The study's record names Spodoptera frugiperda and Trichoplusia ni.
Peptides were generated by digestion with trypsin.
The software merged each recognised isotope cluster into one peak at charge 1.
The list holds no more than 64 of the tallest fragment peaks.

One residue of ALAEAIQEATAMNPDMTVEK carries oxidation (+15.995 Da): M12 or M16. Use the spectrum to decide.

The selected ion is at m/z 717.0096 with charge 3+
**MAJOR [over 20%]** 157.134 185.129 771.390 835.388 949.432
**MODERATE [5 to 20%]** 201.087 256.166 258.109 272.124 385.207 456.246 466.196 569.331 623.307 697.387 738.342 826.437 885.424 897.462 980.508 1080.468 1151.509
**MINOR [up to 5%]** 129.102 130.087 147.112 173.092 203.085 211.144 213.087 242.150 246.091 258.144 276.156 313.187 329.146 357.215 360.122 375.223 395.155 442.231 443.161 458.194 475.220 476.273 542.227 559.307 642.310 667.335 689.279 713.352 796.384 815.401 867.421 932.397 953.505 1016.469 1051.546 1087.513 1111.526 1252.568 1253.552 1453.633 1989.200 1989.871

The assignment to M16 agrees with y6 at 738.342, y7 at 835.388 and y8 at 949.432, while the assignment to M12 does not. The site turns out to be M16: ALAEAIQEATAMNPDM(ox)TVEK.

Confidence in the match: 0.99
Assignments:
| m/z | ion |
|---|---|
| 147.11 | y1 |
| 276.16 | y2 |
| 375.22 | y3 |
| 476.27 | y4 |
| 623.31 | y5 |
| 738.34 | y6 |
| 835.39 | y7 |
| 949.43 | y8 |
| 475.22 | y8²⁺ |
| 1080.47 | y9 |
| 1151.51 | y10 |
| 1252.57 | y11 |
| 185.13 | b2 |
| 256.17 | b3 |
| 385.21 | b4 |
| 456.25 | b5 |
| 569.33 | b6 |
| 697.39 | b7 |
| 826.44 | b8 |
| 897.46 | b9 |
| 129.10 | y1-H2O |
| 130.09 | y1-NH3 |
| 258.14 | y2-H2O |
| 357.22 | y3-H2O |
| 559.31 | y5-CH4SO |
| 771.39 | y7-CH4SO |
| 932.40 | y8-NH3 |
| 1016.47 | y9-CH4SO |
| 1087.51 | y10-CH4SO |
| 980.51 | b10-H2O |
| 1051.55 | b11-H2O |
| 157.13 | a2 |
| 173.09 | internal AT |
| 201.09 | internal AE |
| 203.09 | internal AM |
| 213.09 | internal PD |
| 242.15 | internal IQ |
| 246.09 | internal MN |
| 258.11 | internal QE |
| 272.12 | internal AEA |
| 313.19 | internal AIQ |
| 329.15 | internal QEA |
| 360.12 | internal PDM(ox) |
| 442.23 | internal EAIQ |
| 689.28 | internal PDM(ox)TVE |